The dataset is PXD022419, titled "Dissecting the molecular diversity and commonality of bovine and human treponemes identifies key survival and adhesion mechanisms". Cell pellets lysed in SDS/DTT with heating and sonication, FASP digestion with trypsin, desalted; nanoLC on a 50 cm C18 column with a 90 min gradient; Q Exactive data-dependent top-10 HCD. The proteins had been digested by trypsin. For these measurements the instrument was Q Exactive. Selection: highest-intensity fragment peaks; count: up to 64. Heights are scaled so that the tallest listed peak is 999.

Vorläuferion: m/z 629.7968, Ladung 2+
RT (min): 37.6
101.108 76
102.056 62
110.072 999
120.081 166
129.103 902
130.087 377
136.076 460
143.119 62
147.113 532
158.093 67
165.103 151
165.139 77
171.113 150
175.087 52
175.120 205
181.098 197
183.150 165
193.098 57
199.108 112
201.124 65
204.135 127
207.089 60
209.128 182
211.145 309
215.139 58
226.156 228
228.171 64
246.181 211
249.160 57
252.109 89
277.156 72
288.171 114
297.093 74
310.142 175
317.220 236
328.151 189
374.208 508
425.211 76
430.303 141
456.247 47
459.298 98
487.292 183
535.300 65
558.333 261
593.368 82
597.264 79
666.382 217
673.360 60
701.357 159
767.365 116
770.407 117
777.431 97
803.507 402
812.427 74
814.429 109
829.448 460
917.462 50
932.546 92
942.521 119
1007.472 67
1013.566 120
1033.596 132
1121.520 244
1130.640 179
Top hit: HNDDIEAAFAR, firm
Share of listed intensity explained: 18% | Bonds covered: 5 of 10 | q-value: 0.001 | Source protein: UDP-glucose 4-epimerase (HMPREF9195_00895, A0AA87TFC4) | Location: 54-64 | Neutral mass: 1257.579 Da | Order not fixed by the main ion series: I5-E6, A7-A10
Annotated peaks: 175.12 y1; 535.30 y5; 777.43 y7; 1007.47 y9; 1121.52 y10; 252.11 b2; 158.09 y1-NH3; 102.06 E immonium; 110.07 H immonium; 120.08 F immonium
Looks chimeric with: KPTEPLYIAVK [z=2] - 147.11 y1; 226.16 b2; 246.18 y2; 317.22 y3; 430.30 y4; 456.25 b4; 593.37 y5; 666.38 b6; 803.51 y7; 829.45 b7; 932.55 y8; 1013.57 b9; 1033.60 y9; 1130.64 y10